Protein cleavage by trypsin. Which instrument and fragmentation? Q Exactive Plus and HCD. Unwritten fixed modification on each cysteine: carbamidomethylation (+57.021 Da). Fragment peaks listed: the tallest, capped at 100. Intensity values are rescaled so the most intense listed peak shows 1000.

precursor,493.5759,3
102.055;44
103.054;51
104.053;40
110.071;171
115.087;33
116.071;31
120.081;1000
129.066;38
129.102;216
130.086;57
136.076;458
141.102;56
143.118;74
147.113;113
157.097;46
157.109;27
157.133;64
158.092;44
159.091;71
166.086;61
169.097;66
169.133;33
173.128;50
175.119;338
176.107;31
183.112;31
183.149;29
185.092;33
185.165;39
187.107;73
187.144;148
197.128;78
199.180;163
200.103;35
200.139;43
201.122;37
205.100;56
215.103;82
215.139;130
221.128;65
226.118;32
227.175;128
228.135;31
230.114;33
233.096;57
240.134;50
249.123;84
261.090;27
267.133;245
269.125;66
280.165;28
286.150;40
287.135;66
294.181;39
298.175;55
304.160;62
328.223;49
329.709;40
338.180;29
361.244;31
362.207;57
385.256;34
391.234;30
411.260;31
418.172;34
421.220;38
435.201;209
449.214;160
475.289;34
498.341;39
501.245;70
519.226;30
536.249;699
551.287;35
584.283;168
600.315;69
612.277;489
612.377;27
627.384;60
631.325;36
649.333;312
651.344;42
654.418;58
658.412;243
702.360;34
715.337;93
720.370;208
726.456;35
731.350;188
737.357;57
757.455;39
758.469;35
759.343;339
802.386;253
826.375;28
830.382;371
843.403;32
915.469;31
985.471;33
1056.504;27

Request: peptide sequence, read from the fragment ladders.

The 3+ precursor ion, m/z 493.5759, has neutral mass 1477.706 Da.

y ladder, read from the C-terminal end, beginning with water plus a proton (19.018):
y1 175.119: +156.101 = R
y2 304.160: +129.041 = E
y3 435.201: +131.041 = M
y4 536.249: +101.048 = T
y5 649.333: +113.084 = L/I
y6 720.370: +71.037 = A
Last y ion to whole peptide (MH+): 758.34 = an unread stretch

Here is the b series, read from the N-terminus and starting from a proton (1.007):
b2 286.150: +285.143 = tentatively E + R, or V + W, order unknown
b3 449.214: +163.064 = Y
b4 612.277: +163.063 = Y
b5 759.343: +147.066 = F
b6 830.382: +71.039 = A

So far the sequence reads <gap 285.143>YYFALTMER, with masses in place of the unread parts. Each L may be isoleucine.

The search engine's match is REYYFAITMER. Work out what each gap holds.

RE weighs 285.144, for the gap of 285.143.
The whole peptide comes to 1477.702 Da, against 1477.706 measured.

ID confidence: near certain
Fragment matches:
175.119: y1
304.160: y2
435.201: y3
536.249: y4
649.333: y5
720.370: y6
286.150: b2
449.214: b3
612.277: b4
759.343: b5
830.382: b6
157.109: y1-H2O
158.092: y1-NH3
287.135: y2-NH3
418.172: y3-NH3
519.226: y4-NH3
631.325: y5-H2O
702.360: y6-H2O
269.125: b2-NH3
421.220: a3
584.283: a4
731.350: a5
802.386: a6
187.144: int(IT-CO)
197.128: int(IT-H2O)
205.100: int(TM-CO)
215.139: int(IT)
233.096: int(TM)
261.090: int(ME)
102.055: immonium E
104.053: immonium M
120.081: immonium F
136.076: immonium Y